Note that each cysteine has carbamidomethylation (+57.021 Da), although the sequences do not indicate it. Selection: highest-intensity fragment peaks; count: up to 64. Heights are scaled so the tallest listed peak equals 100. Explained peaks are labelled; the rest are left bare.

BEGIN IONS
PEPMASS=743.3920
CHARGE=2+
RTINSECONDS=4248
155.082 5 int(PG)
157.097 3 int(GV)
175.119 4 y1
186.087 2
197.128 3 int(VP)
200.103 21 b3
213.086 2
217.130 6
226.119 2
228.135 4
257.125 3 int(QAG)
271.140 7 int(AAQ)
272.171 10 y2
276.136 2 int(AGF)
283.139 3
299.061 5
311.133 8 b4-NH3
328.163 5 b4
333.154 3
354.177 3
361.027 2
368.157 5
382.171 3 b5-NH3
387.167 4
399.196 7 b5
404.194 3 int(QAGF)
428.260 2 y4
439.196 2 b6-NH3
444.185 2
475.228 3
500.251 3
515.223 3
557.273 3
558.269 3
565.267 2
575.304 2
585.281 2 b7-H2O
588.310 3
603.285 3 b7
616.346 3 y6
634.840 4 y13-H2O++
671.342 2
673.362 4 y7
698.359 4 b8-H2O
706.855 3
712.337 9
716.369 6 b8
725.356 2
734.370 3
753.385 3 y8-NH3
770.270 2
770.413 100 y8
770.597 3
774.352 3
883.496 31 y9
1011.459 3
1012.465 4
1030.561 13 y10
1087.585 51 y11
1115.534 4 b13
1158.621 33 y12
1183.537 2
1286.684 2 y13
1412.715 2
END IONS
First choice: GAAQAGFLPGSTGVPR
Match probability: 99%
Molecular formula: C65H104N20O20; Calculated mass: 1484.7736 Da; Share of listed intensity explained: 77%; Measured neutral mass: 1484.769 Da; Residues the ladder does not order: G1-A3, S11-T12

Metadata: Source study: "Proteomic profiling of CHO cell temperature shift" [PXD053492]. Species: Cricetulus griseus. Sample conditions: strain: CHO-K1 (monoclonal antibody producing); material: cells; medium: SFM-II; treatment: temperature shift to 31 °C. The digest was prepared with trypsin. Instrument used: Orbitrap Eclipse. Fragmentation used: HCD.